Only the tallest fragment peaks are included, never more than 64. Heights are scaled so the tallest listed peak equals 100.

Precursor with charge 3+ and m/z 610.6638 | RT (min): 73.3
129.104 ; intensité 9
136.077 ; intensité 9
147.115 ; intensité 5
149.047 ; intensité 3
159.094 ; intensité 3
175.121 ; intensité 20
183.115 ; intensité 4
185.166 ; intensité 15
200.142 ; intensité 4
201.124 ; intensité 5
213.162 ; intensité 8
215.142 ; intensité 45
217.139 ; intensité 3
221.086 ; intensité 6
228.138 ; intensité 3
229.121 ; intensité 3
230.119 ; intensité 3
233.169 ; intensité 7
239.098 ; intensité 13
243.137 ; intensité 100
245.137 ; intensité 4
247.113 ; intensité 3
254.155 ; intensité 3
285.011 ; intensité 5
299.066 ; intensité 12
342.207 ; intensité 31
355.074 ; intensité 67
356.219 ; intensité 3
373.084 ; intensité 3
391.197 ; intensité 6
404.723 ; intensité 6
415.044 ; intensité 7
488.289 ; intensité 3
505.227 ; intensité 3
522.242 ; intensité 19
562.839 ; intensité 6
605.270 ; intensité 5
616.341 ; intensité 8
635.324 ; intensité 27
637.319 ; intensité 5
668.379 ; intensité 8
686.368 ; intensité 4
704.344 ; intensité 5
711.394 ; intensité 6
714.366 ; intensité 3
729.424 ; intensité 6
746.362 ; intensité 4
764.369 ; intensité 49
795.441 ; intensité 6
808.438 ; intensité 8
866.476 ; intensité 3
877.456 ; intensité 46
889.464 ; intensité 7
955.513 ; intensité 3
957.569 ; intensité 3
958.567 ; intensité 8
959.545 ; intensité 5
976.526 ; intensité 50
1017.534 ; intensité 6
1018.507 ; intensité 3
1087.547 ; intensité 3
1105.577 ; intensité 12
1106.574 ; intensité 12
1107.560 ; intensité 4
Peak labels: 175.121 (y1) | 488.289 (y4) | 616.341 (y5) | 729.424 (y6) | 889.464 (y7) | 1017.534 (y8) | 201.124 (b2) | 714.366 (b7) | 356.219 (y6-H2O++) | 183.115 (b2-H2O) | 254.155 (b3-H2O) | 795.441 (b8-H2O)
Top candidate: LSAVSQQVQC(cam)IQEALR
How sure: 80%

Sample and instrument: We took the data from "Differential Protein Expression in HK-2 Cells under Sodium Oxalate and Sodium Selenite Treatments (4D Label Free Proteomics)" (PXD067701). Sample organism: Homo sapiens. Conditions of this sample: strain: HK-2; material: cells. The proteins were cleaved with trypsin. MS2 spectra: HCD, acquired on Q Exactive.